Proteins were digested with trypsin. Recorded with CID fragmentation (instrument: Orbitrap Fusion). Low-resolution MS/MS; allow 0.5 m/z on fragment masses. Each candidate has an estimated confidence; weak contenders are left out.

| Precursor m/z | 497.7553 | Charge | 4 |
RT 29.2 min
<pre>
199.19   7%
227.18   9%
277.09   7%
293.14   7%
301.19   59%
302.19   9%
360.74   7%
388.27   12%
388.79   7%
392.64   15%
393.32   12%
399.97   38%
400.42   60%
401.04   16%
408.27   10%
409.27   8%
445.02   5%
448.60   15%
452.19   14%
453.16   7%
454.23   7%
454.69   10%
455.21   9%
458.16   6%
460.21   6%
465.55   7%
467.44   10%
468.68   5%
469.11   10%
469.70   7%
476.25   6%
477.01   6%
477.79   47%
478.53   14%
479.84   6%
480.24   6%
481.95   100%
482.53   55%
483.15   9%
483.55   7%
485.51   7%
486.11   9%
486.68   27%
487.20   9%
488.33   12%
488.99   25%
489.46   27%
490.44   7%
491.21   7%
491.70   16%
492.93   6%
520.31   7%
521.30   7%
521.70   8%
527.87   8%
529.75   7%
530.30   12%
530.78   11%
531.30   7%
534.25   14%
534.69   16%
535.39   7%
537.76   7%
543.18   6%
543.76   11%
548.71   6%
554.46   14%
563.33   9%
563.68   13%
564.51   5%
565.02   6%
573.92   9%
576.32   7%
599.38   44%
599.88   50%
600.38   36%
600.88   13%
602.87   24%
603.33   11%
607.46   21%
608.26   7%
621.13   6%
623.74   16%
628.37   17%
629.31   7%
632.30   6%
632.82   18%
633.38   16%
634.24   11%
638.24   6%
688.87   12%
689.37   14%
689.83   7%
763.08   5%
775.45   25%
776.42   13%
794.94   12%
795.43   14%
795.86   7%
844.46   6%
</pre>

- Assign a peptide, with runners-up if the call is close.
  RNHGM(ox)GDTSIKFEVVPGK (0.99)

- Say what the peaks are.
  301.19 is y3 +PGK, 400.42 is y4 +V, 628.37 is y6 +EV, 775.45 is y7 +F, 388.27 is y7++, 602.87 is y11++, 689.37 is y13++ +GD, 408.27 is b3 +RNH, 392.64 is b7++, 486.68 is b9++ +TS, 607.46 is b11++ +IK, 794.94 is b14++ +FEV, 844.46 is b15++ +V, 477.79 is b9-H2O++, 629.31 is y6 iso1, 776.42 is y7 iso1

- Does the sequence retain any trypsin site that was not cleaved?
  Missed after R1 and K11; count 2.

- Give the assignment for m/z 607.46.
  That's b11++ at m/z 607.46, in other words the first 11 residues (RNHGMGDTSIK), charge 2+.

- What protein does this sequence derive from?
  Microprocessor complex subunit DGCR8 (DGCR8, Q8WYQ5), residues 630 to 647.

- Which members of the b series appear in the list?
  b3, b7, b9, b11, b14 and b15.